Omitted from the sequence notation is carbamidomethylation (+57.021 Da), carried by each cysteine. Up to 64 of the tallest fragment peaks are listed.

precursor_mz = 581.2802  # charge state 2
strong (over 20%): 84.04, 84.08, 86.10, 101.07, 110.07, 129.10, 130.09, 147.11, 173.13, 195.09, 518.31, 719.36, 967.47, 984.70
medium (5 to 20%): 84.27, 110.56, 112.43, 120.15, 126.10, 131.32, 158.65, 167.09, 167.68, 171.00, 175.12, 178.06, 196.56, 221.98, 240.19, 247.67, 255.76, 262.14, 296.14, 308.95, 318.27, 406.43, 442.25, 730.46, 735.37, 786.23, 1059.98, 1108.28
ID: GHTFTDQLDK (prob. 0.99)
Formula: C50H76N14O18
Mass error: -0.3 ppm
Share of listed intensity explained: 52%
Bonds covered: 5 of 9
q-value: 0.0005
Protein match: Corrinoid adenosyltransferase MMAB (MMAB, A0A671YBT9)
Taxon: Sparus aurata
Measured neutral mass: 1160.546 Da
Residues the ladder does not order: G1-H2, T5-L8
Fragment annotation: {"84.04": "Q-NH3 immonium", "84.08": "K-NH3 immonium", "86.10": "L/I immonium", "101.07": "Q immonium", "110.07": "H immonium", "129.10": "y1-H2O", "130.09": "y1-NH3", "147.11": "y1", "167.09": "a2", "195.09": "b2", "262.14": "y2", "296.14": "b3", "719.36": "y6", "967.47": "y8"}

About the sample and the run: The sample derives from Sparus aurata. Proteins were subjected to digestion with trypsin. The instrument used was Q Exactive.